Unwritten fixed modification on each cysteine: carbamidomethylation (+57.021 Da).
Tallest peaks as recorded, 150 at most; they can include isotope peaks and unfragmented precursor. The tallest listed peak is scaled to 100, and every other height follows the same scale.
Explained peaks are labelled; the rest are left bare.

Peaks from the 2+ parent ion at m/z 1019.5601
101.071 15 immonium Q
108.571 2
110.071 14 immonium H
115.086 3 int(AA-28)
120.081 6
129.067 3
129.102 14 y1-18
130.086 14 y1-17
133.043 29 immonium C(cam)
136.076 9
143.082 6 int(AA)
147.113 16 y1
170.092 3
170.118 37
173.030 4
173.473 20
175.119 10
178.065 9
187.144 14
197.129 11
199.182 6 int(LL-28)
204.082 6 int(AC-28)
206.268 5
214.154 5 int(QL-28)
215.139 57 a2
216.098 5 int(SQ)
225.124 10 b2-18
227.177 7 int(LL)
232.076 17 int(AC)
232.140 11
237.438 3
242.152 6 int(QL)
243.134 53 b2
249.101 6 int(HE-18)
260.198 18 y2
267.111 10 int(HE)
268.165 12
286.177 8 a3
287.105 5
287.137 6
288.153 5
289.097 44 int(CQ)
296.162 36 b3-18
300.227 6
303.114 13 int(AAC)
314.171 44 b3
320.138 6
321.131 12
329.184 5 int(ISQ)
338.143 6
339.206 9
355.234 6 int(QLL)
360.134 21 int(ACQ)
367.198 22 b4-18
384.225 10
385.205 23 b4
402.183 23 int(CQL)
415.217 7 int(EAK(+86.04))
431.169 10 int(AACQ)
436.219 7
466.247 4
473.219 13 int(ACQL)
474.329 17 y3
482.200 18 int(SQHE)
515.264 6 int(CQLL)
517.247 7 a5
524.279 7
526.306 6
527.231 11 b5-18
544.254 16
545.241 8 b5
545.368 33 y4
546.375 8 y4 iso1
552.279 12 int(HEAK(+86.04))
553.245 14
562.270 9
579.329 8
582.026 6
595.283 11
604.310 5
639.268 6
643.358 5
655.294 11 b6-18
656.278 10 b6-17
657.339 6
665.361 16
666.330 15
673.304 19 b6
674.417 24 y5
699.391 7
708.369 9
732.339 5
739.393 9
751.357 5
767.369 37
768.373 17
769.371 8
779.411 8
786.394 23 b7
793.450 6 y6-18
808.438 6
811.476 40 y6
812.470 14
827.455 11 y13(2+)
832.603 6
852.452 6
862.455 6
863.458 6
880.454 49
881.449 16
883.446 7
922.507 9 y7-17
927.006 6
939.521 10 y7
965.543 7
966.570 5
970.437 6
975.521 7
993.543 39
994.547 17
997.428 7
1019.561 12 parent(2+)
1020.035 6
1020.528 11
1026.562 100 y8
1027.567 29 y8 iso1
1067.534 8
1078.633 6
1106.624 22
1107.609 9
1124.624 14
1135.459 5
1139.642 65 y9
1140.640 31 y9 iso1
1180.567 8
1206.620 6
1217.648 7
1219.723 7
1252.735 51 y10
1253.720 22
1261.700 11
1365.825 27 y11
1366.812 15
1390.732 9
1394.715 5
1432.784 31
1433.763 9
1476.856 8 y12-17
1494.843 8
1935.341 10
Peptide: ELAACQLLISQHEAK(+86.04)IK (0.90)
Modifications: hydroxyisobutyrylation on K15
Formula: C89H152N24O28S
Calculated monoisotopic mass: 2037.0929 Da
Intensity explained: 57%
Bonds covered: 15 of 16
Stretches of unproven order: E1-L2

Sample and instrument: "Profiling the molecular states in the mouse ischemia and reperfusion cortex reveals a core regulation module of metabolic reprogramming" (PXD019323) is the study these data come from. The sample was prepared from Mus musculus. Digested with trypsin. The peptide ions were fragmented by HCD; the mass spectrometer was Q Exactive Plus.